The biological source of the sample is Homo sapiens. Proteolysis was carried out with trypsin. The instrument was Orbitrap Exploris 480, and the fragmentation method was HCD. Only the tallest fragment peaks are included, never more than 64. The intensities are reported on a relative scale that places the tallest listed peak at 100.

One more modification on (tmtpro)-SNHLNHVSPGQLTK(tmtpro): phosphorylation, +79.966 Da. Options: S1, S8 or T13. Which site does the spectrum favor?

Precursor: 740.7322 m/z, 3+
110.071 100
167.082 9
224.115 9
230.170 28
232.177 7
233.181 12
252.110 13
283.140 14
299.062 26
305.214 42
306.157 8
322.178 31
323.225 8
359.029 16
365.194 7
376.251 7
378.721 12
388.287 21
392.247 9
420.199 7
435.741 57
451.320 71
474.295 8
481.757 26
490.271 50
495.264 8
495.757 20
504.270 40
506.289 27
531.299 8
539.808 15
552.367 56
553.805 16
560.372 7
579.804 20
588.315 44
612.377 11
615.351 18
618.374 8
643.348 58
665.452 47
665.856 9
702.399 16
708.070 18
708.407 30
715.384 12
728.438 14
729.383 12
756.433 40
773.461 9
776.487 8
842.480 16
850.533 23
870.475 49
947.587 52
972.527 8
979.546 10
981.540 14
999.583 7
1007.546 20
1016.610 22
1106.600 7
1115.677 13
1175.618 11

(tmtpro)-SNHLNHVS(ph)PGQLTK(tmtpro), modified at S8. For y(2) at 552.367, y(3) at 665.452 and y(6) at 947.587, S8 gives a match and placement on T13 gives none. The signal assigned to b(5)^2+ at 435.741, b(3) at 643.348 and b(5) at 870.475 is compatible with S8 and not with S1.

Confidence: 0.99
What each peak is: H immonium at 110.071; int(NH-CO) at 224.115; int(NH) at 252.110; int(PGQ) at 283.140; intact tag at 305.214; b(3)^2+ at 322.178; int(NHL) at 365.194; b(4)^2+ at 378.721; b(1) at 392.247; b(5)^2+ at 435.741; y(1) at 451.320; y(6)^2+ at 474.295; b(6)-H2O^2+ at 495.264; b(6)-NH3^2+ at 495.757; b(6)^2+ at 504.270; b(2) at 506.289; y(2) at 552.367; b(7)^2+ at 553.805; b(8)-H3PO4^2+ at 588.315; a(3) at 615.351; b(3) at 643.348; y(3) at 665.452; p-H3PO4^3+ at 708.070; p-H3PO4^3+ iso1 at 708.407; a(4) at 728.438; b(11)-H3PO4^2+ at 729.383; b(4) at 756.433; y(4)-NH3 at 776.487; a(5) at 842.480; y(5) at 850.533; b(5) at 870.475; y(6) at 947.587; y(7)-H3PO4 at 1016.610; b(7) at 1106.600; y(8)-H3PO4 at 1115.677; b(8)-H3PO4 at 1175.618